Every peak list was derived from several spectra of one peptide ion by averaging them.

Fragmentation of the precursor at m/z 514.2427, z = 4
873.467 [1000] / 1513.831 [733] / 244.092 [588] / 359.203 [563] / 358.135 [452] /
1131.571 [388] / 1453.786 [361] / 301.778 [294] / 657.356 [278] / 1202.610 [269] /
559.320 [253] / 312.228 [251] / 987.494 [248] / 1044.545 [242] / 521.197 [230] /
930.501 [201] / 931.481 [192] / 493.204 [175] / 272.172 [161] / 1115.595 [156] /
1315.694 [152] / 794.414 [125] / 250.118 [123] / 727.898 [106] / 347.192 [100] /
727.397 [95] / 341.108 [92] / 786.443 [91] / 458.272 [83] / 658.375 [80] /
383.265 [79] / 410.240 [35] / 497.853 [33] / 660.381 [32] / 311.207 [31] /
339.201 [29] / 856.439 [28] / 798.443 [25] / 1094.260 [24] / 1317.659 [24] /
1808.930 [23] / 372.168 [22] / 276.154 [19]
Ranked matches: {"DQNY[+79.9663]PGAIAIHHPNVAEK": "99%"}
Mods: phosphorylation on Y4 | Elemental formula: C87H133N26O30P | Calculated monoisotopic mass: 2052.9419 Da | Matched intensity: 31% | Backbone bonds with an ion: 9 of 17 | Stretches of unproven order: D1-Q2, P5-I8, A9-I10, P13-V15, E17-K18
Identified fragments: 276.154 y(2)+ +EK, 347.192 y(3)+ +A, 657.356 y(6)+ +PNV, 794.414 y(7)+ +H, 931.481 y(8)+ +H, 1115.595 y(10)+ +AI, 1453.786 y(14)+, 727.397 y(14)++, 244.092 b(2)+ +DQ, 358.135 b(3)+ +N, 341.108 b(3)-NH3+, 339.201 int(PGAI), 410.240 int(PGAIA), 727.898 y(14)++ isotope

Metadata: The sample material stems from Escherichia coli. Which fragmentation method? HCD.